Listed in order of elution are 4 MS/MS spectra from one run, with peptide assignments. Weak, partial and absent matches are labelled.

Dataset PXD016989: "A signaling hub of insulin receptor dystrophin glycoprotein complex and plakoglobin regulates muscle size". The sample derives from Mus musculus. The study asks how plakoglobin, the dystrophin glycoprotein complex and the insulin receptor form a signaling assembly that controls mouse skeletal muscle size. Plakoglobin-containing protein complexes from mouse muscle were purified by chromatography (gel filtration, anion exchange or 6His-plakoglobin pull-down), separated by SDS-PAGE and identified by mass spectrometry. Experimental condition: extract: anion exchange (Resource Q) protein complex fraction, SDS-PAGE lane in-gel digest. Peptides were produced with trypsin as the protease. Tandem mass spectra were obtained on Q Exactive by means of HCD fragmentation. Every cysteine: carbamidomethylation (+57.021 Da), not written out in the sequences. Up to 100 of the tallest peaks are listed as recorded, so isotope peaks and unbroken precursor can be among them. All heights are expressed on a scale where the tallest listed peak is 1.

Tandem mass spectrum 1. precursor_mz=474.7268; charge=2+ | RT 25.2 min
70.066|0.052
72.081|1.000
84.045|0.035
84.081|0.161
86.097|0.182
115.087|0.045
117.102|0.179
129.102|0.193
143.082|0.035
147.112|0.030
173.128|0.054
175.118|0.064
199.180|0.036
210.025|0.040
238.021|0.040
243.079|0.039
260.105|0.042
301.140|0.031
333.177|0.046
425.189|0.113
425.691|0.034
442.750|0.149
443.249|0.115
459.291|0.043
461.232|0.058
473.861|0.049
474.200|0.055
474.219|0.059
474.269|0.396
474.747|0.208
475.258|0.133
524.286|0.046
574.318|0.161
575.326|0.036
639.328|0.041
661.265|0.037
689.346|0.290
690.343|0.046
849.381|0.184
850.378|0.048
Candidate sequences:
1. VCDLQQ[+0.9840]GK (0.90)
PTMs: deamidation on Q6 | Precursor error: +0.9 ppm
Identified fragments: 72.081 V immonium, 689.346 y6, 129.102 y1-H2O, 849.381 y7, 86.097 L/I immonium, 574.318 y5, 84.081 K-NH3 immonium, 425.189 y7^2, 461.232 y4, 850.378 y7 iso1, 690.343 y6 iso1, 333.177 y3, 260.105 b2, 575.326 y5 iso1, 84.045 Q-NH3 immonium, 425.691 y7^2 iso1, 147.112 y1

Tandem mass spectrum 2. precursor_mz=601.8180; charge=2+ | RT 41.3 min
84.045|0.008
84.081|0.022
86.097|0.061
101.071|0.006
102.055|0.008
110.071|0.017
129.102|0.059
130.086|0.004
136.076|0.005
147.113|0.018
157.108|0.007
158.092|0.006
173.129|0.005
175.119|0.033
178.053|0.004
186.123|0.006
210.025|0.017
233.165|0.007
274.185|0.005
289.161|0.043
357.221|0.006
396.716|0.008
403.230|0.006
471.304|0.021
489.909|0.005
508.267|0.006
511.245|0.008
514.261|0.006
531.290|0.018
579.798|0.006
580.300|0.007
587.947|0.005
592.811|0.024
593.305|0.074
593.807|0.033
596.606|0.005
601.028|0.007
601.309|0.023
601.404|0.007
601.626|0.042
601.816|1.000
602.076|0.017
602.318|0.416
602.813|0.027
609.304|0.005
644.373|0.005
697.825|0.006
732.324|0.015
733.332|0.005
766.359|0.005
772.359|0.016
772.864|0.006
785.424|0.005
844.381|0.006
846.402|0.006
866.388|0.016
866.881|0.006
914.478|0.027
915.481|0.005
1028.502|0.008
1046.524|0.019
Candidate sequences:
1. RTVPW[+31.9898]LENR (0.90)
PTMs: dioxidation on W5 | Precursor error: +0.9 ppm
Identified fragments: 601.816 prec^2, 602.318 prec^2 iso1, 593.305 prec-NH3^2, 86.097 L/I immonium, 289.161 y2, 175.119 y1, 593.807 prec-NH3^2 iso1, 914.478 b7, 592.811 prec-H2O^2, 1046.524 y8, 531.290 y4, 732.324 y5-NH3, 1028.502 b8, 84.045 E-H2O immonium, 102.055 E immonium, 157.108 y1-H2O, 514.261 y4-NH3, 846.402 y6, 357.221 b3, 158.092 y1-NH3, 915.481 b7 iso1, 785.424 b6, 733.332 y5-NH3 iso1

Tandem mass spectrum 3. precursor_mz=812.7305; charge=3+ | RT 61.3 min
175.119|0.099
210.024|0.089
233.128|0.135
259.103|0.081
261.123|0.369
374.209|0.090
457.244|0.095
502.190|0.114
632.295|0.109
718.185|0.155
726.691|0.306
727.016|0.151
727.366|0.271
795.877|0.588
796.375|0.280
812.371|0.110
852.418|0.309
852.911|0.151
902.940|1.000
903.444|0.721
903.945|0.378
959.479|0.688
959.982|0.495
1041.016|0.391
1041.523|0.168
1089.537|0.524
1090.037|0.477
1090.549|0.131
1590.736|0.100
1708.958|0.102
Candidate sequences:
1. SGNPYITLS[+27.9949]SQDINNKWDTVR (0.15)
2. SGNPYITLSS[+27.9949]QDINNKWDTVR (0.15)
3. SGNPYITLSSQDINNKWDT[+27.9949]VR (0.10)
4. anything else (0.60)
Identified fragments, taking the likeliest candidate: 902.940 y15^2, 903.444 y15^2 iso1, 959.479 y16^2, 795.877 y13^2, 1089.537 y18^2, 959.982 y16^2 iso1, 1090.037 y18^2 iso1, 1041.016 y17^2, 903.945 y15^2 iso2, 261.123 int. PY, 852.418 y14^2, 726.691 y18^3, 796.375 y13^2 iso1, 1041.523 y17^2 iso1, 233.128 int. PY-CO, 502.190 b5-NH3, 632.295 b6, 1590.736 y13, 175.119 y1, 259.103 b3

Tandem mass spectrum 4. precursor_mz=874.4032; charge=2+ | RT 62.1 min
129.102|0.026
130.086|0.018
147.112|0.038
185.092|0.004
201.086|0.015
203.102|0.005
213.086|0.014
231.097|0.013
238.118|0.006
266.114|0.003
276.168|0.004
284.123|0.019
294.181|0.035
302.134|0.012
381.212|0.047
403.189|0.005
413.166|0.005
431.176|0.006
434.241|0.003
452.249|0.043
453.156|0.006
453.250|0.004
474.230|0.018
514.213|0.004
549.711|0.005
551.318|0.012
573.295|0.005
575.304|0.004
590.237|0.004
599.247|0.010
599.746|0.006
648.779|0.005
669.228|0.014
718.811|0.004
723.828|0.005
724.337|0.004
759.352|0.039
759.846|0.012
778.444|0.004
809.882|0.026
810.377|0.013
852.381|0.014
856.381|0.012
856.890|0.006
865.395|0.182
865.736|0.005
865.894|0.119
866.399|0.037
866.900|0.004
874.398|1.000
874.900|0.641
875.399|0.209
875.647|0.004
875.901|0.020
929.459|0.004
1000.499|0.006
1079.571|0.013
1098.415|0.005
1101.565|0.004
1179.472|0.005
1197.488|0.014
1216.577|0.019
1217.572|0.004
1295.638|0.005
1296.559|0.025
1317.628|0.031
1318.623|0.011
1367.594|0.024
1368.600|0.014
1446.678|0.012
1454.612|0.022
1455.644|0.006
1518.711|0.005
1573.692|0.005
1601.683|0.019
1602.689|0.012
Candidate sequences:
1. ETAETDTAEQVVASFK + a sodium ion in place of a proton (+21.982 Da) (site open) (0.90)
Identified fragments: 874.398 prec^2, 874.900 prec^2 iso1, 875.399 prec^2 iso2, 865.395 prec-H2O^2, 865.894 prec-H2O^2 iso1, 381.212 y3, 452.249 y4, 759.352 y14^2, 147.112 y1, 866.399 prec-H2O^2 iso2, 294.181 y2, 1317.628 y12, 129.102 y1-H2O, 809.882 y15^2, 1296.559 b12, 1367.594 b13, 1454.612 b14, 875.901 prec^2 iso3, 284.123 b3-H2O, 1216.577 y11, 1601.683 b15, 130.086 y1-NH3, 201.086 int. AE, 213.086 b2-H2O, 1368.600 b13 iso1, 1197.488 b11, 810.377 y15^2 iso1, 231.097 b2, 1602.689 b15 iso1, 302.134 b3, 551.318 y5, 1446.678 y13, 1318.623 y12 iso1, 431.176 b4, 1000.499 y9, 1179.472 b11-H2O, 723.828 y13^2, 1098.415 b10, 203.102 a2, 1573.692 a15, 413.166 b4-H2O, 1101.565 y10, 778.444 y7, 866.900 prec-H2O^2 iso3, 1217.572 y11 iso1, 929.459 y8, 514.213 b5-H2O, 453.250 y4 iso1, 276.168 y2-H2O, 434.241 y4-H2O